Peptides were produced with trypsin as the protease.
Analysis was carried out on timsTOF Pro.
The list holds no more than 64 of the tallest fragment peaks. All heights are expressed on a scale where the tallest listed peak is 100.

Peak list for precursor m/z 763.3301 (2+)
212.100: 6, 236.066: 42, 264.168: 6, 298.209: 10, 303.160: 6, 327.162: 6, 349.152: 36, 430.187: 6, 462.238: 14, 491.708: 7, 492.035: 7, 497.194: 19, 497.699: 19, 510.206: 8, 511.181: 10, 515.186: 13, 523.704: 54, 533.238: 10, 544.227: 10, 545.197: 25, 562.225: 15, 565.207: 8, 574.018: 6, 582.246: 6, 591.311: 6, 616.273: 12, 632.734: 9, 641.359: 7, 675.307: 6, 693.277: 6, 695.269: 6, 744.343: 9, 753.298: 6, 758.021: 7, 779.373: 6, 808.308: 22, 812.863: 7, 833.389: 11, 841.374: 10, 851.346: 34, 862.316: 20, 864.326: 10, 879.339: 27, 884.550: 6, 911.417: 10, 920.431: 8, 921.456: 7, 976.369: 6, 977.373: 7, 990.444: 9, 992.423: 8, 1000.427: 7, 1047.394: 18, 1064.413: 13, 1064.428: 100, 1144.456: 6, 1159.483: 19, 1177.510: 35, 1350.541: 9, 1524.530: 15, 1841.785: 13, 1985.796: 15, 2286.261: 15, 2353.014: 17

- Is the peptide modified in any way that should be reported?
  Yes, as follows: oxidation on M5 and carbamidomethylation on C13.

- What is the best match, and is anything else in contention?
  QQSAM(+15.99)MWNALLGC(+57.02) [confident]

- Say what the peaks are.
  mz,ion
236.066,y(2)
349.152,y(3)
462.238,y(4)
833.389,y(7)
562.225,b(5)
693.277,b(6)
879.339,b(7)
1064.428,b(9)
1177.510,b(10)
544.227,b(5)-H2O
545.197,b(5)-NH3
862.316,b(7)-NH3
976.369,b(8)-NH3
1000.427,b(9)-CH4SO
1047.394,b(9)-NH3
1159.483,b(10)-H2O
851.346,a(7)
298.209,int ALL
977.373,b(8)-NH3 iso1

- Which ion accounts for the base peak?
  Peak m/z 1064.428 -> b(9): the first 9 residues (QQSAMMWNA), charge 1+.

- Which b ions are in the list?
  b5, b6, b7, b9 and b10.

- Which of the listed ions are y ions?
  y2, y3, y4 and y7.